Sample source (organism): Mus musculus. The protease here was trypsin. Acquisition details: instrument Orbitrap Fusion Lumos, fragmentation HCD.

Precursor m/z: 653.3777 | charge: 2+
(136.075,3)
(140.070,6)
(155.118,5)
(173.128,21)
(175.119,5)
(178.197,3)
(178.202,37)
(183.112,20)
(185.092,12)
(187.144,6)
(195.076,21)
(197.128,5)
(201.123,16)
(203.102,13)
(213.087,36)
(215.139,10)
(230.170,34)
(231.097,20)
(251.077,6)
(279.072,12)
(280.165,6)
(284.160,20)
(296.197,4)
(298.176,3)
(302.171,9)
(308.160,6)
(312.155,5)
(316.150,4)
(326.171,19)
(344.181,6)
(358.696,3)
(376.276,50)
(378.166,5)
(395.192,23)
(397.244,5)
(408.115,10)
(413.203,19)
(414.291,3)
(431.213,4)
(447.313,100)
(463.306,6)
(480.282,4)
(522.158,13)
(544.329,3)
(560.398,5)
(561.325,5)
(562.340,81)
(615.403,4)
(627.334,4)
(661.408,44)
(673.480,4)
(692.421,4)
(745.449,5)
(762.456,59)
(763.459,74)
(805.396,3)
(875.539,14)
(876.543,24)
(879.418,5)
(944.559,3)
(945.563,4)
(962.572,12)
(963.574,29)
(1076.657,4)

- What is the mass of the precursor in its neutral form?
  A neutral mass of 1304.741 Da follows from (m/z − 1.00728) × 2.

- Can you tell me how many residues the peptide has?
  Length: 10 residues.

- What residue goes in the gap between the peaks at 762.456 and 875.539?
  Subtraction gives 113.083, which matches the residue mass of leucine or isoleucine (L/I) (113.084).

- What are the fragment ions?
  376.276  y1 +K[+229.1629]
447.313  y2 +A
562.340  y3 +D
661.408  y4 +V
762.456  y5 +T
875.539  y6 +L
962.572  y7 +S
231.097  b2 +ET
344.181  b3 +L
431.213  b4 +S
544.329  y3-H2O
944.559  y7-H2O
213.087  b2-H2O
326.171  b3-H2O
413.203  b4-H2O
627.334  b6-H2O
203.102  a2
173.128  internal LS-CO
183.112  internal LS-H2O
187.144  internal TL-CO
197.128  internal TL-H2O
201.123  internal LS
215.139  internal TL
284.160  internal TLS-H2O
302.171  internal TLS
316.150  internal TVD
230.170  tag ion

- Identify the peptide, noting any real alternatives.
  ETLSLTVDAK[+229.1629] (99%)

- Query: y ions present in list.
  y1, y2, y3, y4, y5, y6 and y7.